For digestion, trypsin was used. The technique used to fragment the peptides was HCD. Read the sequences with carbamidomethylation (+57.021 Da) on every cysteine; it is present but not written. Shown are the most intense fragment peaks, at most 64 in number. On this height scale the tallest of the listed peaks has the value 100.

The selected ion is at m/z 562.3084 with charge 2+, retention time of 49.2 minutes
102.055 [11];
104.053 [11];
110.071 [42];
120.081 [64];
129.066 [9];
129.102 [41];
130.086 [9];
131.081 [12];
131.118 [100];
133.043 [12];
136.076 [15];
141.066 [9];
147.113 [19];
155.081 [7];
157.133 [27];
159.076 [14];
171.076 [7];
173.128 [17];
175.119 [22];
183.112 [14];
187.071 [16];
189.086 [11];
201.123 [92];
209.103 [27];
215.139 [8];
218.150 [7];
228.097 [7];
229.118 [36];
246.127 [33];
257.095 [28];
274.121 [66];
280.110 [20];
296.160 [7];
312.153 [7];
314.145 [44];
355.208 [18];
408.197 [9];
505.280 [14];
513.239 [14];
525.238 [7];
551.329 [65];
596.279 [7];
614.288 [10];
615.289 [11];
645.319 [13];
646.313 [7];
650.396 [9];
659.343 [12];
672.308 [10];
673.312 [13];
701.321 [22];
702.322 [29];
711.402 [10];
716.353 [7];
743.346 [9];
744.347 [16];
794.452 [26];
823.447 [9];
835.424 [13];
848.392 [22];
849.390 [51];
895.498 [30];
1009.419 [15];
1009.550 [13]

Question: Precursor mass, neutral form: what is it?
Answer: 1122.602 Da, the result of (m/z minus 1.00728) times 2.

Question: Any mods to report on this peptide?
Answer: None to report.

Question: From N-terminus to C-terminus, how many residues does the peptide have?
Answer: Number of residues: 11.

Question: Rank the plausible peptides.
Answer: DLTGSVPVHAK (0.99)

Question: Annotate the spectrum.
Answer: 110.071: immonium H | 129.102: y1-H2O | 130.086: y1-NH3 | 147.113: y1 | 201.123: a2 | 218.150: y2 | 229.118: b2 | 312.153: b3-H2O | 355.208: y3 | 551.329: y5 | 650.396: y6 | 794.452: y8 | 895.498: y9